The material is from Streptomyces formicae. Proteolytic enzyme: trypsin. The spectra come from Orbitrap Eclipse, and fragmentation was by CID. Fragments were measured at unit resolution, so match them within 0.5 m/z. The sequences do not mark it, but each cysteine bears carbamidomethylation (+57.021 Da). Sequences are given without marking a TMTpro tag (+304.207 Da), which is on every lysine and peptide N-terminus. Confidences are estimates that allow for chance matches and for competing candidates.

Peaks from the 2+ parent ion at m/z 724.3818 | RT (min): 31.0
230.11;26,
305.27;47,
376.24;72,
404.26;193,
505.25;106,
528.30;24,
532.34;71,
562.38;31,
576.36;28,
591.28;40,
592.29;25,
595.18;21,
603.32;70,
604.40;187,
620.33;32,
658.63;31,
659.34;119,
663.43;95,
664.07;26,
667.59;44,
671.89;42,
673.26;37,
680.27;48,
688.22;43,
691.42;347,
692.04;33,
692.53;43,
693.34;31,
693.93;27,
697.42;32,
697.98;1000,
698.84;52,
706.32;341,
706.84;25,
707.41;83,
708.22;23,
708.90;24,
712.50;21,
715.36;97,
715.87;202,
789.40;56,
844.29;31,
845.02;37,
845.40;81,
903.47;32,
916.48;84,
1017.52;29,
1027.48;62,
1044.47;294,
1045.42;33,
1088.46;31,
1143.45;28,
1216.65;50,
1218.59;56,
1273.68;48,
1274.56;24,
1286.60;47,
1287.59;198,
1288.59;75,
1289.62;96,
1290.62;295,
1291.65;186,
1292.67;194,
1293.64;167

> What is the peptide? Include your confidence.
  VQAGENGGAQGR - 99%

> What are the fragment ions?
y7 (659.34), y9 (845.40), y10 (916.48), y11 (1044.47), b1 (404.26), b2 (532.34), b3 (603.32), b5 (789.40), b6 (903.47), b8 (1017.52), b9 (1088.46), b10 (1216.65), b11 (1273.68), y6-NH3 (528.30), y11-NH3 (1027.48), a1 (376.24), precursor-H2O++ (715.36), y11 M+1 (1045.42), b11 M+1 (1274.56)

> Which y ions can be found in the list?
y7, y9, y10 and y11.

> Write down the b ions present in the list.
b1, b2, b3, b5, b6, b8, b9, b10 and b11.